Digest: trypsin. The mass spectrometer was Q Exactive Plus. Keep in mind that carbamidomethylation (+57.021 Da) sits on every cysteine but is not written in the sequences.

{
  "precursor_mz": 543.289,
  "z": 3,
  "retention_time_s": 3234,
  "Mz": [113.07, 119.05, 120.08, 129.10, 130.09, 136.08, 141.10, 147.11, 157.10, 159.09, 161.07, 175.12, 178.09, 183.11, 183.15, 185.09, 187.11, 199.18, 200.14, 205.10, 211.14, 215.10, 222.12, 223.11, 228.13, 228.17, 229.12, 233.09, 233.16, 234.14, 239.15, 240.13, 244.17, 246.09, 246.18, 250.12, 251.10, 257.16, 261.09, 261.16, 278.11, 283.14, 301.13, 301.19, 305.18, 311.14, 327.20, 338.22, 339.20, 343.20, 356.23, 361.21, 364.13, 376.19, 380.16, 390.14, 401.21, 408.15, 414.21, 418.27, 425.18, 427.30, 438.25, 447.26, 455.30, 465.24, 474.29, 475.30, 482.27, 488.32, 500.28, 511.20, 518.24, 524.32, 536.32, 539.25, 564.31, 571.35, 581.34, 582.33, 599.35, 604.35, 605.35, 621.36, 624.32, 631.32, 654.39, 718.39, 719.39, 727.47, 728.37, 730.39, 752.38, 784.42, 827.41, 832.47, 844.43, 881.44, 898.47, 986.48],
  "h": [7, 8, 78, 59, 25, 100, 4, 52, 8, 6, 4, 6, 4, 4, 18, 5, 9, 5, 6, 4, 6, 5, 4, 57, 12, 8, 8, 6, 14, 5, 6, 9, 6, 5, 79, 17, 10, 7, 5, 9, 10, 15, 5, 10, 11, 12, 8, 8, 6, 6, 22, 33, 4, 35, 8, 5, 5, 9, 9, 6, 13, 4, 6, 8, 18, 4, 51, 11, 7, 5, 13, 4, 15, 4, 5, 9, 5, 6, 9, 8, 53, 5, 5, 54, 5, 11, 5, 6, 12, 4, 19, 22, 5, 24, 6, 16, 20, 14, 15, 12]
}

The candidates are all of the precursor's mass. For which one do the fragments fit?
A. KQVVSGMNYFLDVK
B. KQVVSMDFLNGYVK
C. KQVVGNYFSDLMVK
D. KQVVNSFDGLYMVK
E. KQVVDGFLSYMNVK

Answer: A
Series b and y, matched ions: 13 for A, 5 for B, 5 for C, 5 for D and 5 for E.

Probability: 0.99
Marked peaks: y1 at 147.11; y2 at 246.18; y3 at 361.21; y4 at 474.29; y5 at 621.36; y6 at 784.42; y7 at 898.47; b2 at 257.16; b3 at 356.23; b4 at 455.30; b6 at 599.35; b7 at 730.39; b8 at 844.43; y1-H2O at 129.10; y1-NH3 at 130.09; y2-H2O at 228.17; y3-H2O at 343.20; y7-NH3 at 881.44; b2-H2O at 239.15; b2-NH3 at 240.13; b2-H2O++ at 120.08; b3-H2O at 338.22; b3-NH3 at 339.20; b5-H2O at 524.32; b6-H2O at 581.34; b6-NH3 at 582.33; b8-NH3 at 827.41; b8-NH3++ at 414.21; a4 at 427.30; a6 at 571.35; internal VS at 187.11; internal QV-CO at 200.14; internal DV at 215.10; internal QV at 228.13; internal LD at 229.12; internal FL-CO at 233.16; internal MN at 246.09; internal NY-CO at 250.12; internal FL at 261.16; internal NY at 278.11; internal YF-CO at 283.14; internal YF at 311.14; internal QVV at 327.20; internal FLD at 376.19; internal SGMN at 390.14; internal NYF at 425.18; internal YFLD at 539.25; Imm-Y at 136.08